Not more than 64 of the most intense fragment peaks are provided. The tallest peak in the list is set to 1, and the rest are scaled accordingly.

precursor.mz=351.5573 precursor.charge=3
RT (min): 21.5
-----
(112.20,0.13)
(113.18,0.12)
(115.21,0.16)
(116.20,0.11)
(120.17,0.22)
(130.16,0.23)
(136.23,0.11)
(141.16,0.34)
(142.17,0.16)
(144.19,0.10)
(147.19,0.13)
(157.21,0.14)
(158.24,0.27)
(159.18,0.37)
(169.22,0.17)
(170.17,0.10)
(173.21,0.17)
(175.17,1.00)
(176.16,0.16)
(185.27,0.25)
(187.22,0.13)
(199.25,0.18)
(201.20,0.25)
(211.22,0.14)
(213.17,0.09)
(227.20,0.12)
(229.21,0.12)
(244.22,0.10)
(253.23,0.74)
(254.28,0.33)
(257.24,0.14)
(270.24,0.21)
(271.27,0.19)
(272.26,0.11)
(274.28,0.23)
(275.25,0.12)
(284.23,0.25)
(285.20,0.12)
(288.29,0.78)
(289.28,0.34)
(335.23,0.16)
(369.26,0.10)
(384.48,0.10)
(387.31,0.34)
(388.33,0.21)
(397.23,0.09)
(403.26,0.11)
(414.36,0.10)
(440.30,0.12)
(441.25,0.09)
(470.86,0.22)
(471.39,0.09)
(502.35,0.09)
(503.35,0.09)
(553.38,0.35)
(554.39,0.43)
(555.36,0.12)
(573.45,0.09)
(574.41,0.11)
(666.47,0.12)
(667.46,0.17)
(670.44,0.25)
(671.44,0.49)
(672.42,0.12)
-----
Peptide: LLRPADIVR
Match probability: 55%
Other contenders: RLIPADVLR 30%
Identified fragments (top candidate):
ion	m/z
y1	175.17
y3	387.31
y6	670.44
y2	274.28
a2	199.25
b6	666.47
b2	227.20
y5	573.45
y4	502.35

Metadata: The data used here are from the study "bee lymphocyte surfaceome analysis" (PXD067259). Origin (species): Apis mellifera. Recorded for this sample: material: hemocytes; extract: cell-surface tryptic shaving peptides. The peptides result from digestion with trypsin. The measurements used Orbitrap Exploris 240 as the mass spectrometer and HCD for fragmentation. Fragment m/z values are accurate only to about 0.5.